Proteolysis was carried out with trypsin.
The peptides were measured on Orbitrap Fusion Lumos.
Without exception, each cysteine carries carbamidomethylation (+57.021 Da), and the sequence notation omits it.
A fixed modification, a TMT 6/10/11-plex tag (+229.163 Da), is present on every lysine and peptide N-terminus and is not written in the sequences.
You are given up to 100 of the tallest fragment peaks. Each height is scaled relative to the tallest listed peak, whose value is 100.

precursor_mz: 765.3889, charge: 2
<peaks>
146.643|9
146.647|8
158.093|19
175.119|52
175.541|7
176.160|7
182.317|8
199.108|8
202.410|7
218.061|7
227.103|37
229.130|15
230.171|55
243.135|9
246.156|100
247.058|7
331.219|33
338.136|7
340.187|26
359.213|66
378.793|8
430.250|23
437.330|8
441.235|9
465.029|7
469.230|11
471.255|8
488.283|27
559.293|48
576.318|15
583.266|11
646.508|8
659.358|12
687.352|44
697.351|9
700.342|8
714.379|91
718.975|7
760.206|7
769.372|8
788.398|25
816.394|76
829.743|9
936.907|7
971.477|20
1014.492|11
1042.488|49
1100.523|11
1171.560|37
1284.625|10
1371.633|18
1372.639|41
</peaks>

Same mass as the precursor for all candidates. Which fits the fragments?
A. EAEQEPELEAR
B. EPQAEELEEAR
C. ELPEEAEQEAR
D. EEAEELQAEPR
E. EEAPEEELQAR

Choice A, EAEQEPELEAR. Match counts for b and y ions: 14 for A, 5 for B, 5 for C, 5 for D and 7 for E.

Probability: 99%
Fragment annotation: [(158.093, "y1-NH3"), (175.119, "y1"), (199.108, "EP-CO internal"), (227.103, "EP internal"), (229.130, "y2-NH3"), (230.171, "whole tag"), (243.135, "EL internal"), (246.156, "y2"), (331.219, "a1"), (340.187, "PEL internal"), (359.213, "b1"), (430.250, "b2"), (469.230, "EPEL internal"), (471.255, "y4-NH3"), (488.283, "y4"), (559.293, "b3"), (659.358, "a4"), (687.352, "b4"), (697.351, "y6-NH3"), (714.379, "y6"), (788.398, "a5"), (816.394, "b5"), (971.477, "y8"), (1014.492, "a7"), (1042.488, "b7"), (1100.523, "y9"), (1171.560, "y10"), (1284.625, "b9")]